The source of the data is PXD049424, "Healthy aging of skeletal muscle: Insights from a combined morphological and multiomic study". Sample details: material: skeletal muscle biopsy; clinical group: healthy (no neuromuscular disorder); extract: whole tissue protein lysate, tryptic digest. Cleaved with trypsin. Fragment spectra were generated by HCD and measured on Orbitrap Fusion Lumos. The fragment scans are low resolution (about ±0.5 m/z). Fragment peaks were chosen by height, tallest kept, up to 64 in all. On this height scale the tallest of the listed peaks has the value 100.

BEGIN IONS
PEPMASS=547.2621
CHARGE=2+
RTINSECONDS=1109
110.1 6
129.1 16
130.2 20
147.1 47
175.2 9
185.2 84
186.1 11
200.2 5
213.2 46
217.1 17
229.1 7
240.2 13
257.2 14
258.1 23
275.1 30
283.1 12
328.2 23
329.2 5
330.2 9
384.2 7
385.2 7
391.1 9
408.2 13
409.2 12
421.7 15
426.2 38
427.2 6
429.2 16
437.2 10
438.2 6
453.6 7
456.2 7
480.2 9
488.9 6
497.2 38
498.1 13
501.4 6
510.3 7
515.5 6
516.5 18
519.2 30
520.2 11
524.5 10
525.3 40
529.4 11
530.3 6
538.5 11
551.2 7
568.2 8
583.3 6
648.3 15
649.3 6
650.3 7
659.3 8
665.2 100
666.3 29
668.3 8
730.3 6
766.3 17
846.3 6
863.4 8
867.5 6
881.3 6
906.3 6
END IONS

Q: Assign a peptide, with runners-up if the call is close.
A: VLDTPAAC[+47.9847]QK
Confidence in the match: strong, 90%

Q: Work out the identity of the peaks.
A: 665.2: y6; 185.2: a2; 147.1: y1; 213.2: b2; 497.2: y4; 426.2: y3; 275.1: y2; 666.3: y6 iso1; 328.2: b3; 258.1: y2-NH3; 766.3: y7; 429.2: b4; 129.1: y1-H2O; 648.3: y6-NH3; 257.2: y2-H2O; 408.2: y3-H2O; 498.1: y4 iso1; 538.5: precursor-H2O++; 480.2: y4-NH3; 668.3: b7; 863.4: y8-H2O; 568.2: y5; 551.2: y5-NH3; 650.3: b7-H2O; 427.2: y3 iso1; 881.3: y8; 649.3: y6-NH3 iso1

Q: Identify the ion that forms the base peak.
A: The ion at m/z 665.2 is y6, corresponding to the last 6 residues (PAACQK), charge 1+.

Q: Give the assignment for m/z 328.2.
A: The peak at m/z 328.2 comes from b3, that is, the first 3 residues (VLD), charge 1+.

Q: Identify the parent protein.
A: Titin (TTN, Q8WZ42), residues 28289 to 28298.